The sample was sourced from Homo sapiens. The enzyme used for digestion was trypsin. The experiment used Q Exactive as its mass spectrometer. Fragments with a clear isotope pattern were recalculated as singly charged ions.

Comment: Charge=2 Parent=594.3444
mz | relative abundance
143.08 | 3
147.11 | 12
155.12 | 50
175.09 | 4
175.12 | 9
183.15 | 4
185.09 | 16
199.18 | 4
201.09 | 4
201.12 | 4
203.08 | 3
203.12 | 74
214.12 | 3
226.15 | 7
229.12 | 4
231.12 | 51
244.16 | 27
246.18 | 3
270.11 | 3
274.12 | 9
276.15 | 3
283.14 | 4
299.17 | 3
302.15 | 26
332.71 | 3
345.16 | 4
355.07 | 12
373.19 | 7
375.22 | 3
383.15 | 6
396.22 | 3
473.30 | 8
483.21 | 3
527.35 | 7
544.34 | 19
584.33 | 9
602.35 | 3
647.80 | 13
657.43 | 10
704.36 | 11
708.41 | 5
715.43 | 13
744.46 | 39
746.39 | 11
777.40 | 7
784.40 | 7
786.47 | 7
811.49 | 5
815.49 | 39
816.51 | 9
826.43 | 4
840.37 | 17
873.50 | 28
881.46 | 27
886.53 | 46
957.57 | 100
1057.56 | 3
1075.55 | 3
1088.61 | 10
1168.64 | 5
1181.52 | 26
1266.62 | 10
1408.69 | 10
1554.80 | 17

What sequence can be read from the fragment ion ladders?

The precursor's neutral mass is 1186.674 Da, given m/z 594.3444 and charge 2+.

Take water plus a proton (19.018) as the start and read the y series from the C-terminus:
y1 147.11: +128.09 = K
y2 246.18: +99.07 = V
y4 473.30: +227.12 = a gap (could be A + R, or L/I + N, or Q + V, in either order)
y5 544.34: +71.04 = A
y6 657.43: +113.09 = L/I
y7 744.46: +87.03 = S
y8 815.49: +71.03 = A
y9 886.53: +71.04 = A
y10 957.57: +71.04 = A
y11 1088.61: +131.04 = M
Remainder from the last y ion to MH+: 99.07 = V

Reading the b ions from the N-terminus, with a proton (1.007) as the start:
b2 231.12: +230.11 = a gap (could be M + V, in either order)
b3 302.15: +71.03 = A
b4 373.19: +71.04 = A

From these steps alone: VMAAASLA(227.12 Da)VK. Any L could be I.

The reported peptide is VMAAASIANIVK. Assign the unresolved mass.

227.12 Da is NI, whose residues add up to 227.127.
The peptide's calculated mass is 1186.674 Da.

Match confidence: confident, 99%
Fragment assignments:
957.57	y10
203.12	a2
231.12	b2
886.53	y9
744.46	y7
815.49	y8
302.15	b3
544.34	y5
147.11	y1
1088.61	y11
657.43	y6
274.12	int(MAA)
473.30	y4
373.19	b4
345.16	int(MAAA)
175.09	int(MA-CO)
201.12	int(SI)
203.08	int(MA)
214.12	int(AAA)
299.17	int(IAN)
246.18	y2
143.08	int(AA)